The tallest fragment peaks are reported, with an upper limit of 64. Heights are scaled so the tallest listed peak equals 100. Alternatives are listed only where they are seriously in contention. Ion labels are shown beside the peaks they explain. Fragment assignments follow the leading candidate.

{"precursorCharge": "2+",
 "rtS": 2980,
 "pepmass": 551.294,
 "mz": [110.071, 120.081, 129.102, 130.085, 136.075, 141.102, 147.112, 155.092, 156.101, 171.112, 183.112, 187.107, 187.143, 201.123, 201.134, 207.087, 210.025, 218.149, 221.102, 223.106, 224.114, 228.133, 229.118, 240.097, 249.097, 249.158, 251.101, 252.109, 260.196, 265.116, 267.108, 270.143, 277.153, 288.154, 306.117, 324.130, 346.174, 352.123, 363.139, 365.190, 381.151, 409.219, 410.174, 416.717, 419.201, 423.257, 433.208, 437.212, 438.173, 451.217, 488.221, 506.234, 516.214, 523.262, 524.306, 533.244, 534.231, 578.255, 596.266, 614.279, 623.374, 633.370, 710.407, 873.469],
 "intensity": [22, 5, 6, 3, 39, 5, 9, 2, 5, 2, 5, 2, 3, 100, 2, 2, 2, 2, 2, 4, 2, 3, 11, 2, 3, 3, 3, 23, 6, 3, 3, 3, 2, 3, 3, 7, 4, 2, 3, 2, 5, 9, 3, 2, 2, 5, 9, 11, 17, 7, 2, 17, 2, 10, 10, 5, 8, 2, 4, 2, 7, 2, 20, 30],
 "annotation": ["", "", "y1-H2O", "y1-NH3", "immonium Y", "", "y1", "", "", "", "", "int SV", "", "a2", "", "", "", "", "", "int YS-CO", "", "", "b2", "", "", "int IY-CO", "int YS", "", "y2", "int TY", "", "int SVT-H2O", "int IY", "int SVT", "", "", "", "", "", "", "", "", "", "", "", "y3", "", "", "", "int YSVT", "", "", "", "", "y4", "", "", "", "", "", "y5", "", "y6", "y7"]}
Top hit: DIYSVTYIK - 99%
Molecular formula: C52H80N10O16 | Share of listed intensity explained: 55% | Bonds covered: 7 of 8 | Observed mass: 1100.573 Da

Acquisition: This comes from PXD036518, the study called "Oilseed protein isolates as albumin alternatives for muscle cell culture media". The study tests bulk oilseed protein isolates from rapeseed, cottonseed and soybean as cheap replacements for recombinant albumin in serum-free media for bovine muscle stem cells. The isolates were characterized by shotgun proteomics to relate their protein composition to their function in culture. Recorded for this sample: organism: Brassica napus; material: rapeseed protein isolate; extract: alkaline extraction, acid precipitation, soluble at pH 7.2, ultrafiltration 3 kDa. Enzymatic digestion was performed using trypsin. Acquisition: HCD on Orbitrap Exploris 480.